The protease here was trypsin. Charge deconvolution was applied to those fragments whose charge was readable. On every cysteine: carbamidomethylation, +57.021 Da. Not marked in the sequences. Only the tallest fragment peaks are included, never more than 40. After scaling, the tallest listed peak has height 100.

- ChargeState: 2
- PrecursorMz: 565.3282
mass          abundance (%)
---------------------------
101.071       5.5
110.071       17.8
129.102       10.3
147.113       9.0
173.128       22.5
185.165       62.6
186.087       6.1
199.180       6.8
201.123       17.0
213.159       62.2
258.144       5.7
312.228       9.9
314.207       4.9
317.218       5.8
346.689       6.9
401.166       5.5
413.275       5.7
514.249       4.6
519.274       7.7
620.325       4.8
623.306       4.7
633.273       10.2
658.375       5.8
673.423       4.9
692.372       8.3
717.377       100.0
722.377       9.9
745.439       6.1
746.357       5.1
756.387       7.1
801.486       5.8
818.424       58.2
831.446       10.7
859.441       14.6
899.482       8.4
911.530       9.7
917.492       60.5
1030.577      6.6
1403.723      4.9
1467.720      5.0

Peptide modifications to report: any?
Modifications to report: none.

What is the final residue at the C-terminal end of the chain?
Lysine (K).

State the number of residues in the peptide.
11 residues.

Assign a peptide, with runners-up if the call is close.
VLVTPTSDLGK 0.99

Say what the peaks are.
129.102 -> y1-H2O; 147.113 -> y1; 173.128 -> internal VT-CO; 185.165 -> a2; 201.123 -> internal VT; 213.159 -> b2; 312.228 -> b3; 314.207 -> internal LVT; 317.218 -> y3; 401.166 -> internal PTSD; 413.275 -> b4; 514.249 -> internal PTSDL; 519.274 -> y5; 620.325 -> y6; 717.377 -> y7; 818.424 -> y8; 899.482 -> y9-H2O; 917.492 -> y9; 1030.577 -> y10

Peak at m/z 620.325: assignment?
mz=620.325; ion=y6; description=the last 6 residues (TSDLGK), charge 1+

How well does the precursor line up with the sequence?
The error is +2.5 ppm, given a calculated m/z of 565.3268.